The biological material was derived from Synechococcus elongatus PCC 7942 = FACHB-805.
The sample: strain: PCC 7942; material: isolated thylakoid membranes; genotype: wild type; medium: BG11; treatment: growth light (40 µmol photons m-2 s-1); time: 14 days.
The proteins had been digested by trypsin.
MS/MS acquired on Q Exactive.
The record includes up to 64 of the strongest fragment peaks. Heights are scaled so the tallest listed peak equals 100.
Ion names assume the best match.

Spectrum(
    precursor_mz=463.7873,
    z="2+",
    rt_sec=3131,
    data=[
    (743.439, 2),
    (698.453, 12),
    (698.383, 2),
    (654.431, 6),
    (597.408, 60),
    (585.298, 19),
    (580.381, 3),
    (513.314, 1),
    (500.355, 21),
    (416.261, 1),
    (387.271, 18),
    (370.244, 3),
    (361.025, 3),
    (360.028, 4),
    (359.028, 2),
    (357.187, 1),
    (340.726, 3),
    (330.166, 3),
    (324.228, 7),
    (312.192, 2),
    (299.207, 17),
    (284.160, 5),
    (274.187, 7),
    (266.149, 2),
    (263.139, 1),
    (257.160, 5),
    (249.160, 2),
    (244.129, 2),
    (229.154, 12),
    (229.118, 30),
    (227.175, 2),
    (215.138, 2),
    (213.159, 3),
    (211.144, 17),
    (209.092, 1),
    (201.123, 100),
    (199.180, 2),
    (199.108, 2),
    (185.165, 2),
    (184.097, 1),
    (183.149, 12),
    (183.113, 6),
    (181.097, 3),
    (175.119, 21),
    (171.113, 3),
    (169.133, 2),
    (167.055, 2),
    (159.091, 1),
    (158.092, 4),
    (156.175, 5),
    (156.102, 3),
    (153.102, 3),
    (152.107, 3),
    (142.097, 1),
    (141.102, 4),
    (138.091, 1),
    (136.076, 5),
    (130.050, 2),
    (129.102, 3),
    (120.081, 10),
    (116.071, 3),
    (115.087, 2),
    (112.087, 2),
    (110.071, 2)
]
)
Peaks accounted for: 175.12 = y1 +R; 274.19 = y2 +V; 387.27 = y3 +I; 500.36 = y4 +L; 597.41 = y5 +P; 299.21 = y5²⁺; 698.45 = y6 +T; 229.12 = b2 +DL; 330.17 = b3 +T; 158.09 = y1-NH3; 257.16 = y2-NH3; 370.24 = y3-NH3; 580.38 = y5-NH3; 340.73 = y6-H2O²⁺; 201.12 = a2; 171.11 = TP-CO internal; 181.10 = TP-H2O internal; 183.15 = PL-CO internal; 185.17 = IV-CO internal; 199.11 = TP internal; 199.18 = LI-CO internal; 211.14 = PL internal; 213.16 = IV internal; 215.14 = LT internal; 227.18 = LI internal; 312.19 = LTP internal; 324.23 = PLI internal; 112.09 = immonium R-NH3
Best candidate: DLTPLIVR [secure, 99%]
Modified residues: none; Calculated mass: 925.5597 Da; Intensity explained: 74%; Bonds covered: 6 of 7; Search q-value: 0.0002; Precursor neutral mass: 925.560 Da; Order not shown by the fragments: D1-L2